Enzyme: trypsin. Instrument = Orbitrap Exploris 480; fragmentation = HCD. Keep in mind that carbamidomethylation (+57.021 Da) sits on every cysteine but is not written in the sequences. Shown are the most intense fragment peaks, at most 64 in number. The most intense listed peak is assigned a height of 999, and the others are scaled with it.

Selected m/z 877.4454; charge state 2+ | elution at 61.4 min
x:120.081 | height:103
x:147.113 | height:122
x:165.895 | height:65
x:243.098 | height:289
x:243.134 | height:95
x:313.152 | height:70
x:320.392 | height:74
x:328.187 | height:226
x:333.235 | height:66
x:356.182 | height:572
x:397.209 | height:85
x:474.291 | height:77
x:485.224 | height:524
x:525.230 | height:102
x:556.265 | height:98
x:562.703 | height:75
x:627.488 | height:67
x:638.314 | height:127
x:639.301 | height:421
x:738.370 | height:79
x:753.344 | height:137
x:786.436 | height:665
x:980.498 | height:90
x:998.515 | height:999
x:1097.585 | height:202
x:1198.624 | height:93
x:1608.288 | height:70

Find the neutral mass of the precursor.
Result 1752.876 Da; calc: (m/z − 1.00728) × 2.

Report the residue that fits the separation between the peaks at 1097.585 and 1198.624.
Between the peaks lies a gap of 101.039, matching threonine (T), for which the residue mass is 101.048.

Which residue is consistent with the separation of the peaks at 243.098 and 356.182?
Gap: 113.084 | Match: leucine or isoleucine (L/I) | Residue mass: 113.084

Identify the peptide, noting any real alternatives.
(ac)-AEIEATVPDPSQIDVK, probability 99%

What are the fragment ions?
y9+	998.52
y7+	786.44
b3+	356.18
b4+	485.22
b6-H2O+	639.30
b2+	243.10
a3+	328.19
y10+	1097.59
int(PDPSQI)	638.31
y1+	147.11
int(PDPSQ)	525.23
b5+	556.27
int(EI)	243.13
y11+	1198.62
y9-H2O+	980.50
b7-H2O+	738.37
y4+	474.29
int(PSQ)	313.15

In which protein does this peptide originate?
Small ribosomal subunit protein uS7 domain-containing protein (LOC100815850, I1L2H4, Glycine max), residues 2 to 17; number of other genes with the same peptide: 1.

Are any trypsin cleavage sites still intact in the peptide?
No missed cleavages.

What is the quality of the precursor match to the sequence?
By calculation the m/z is 877.4464, which means an error of -1.1 ppm.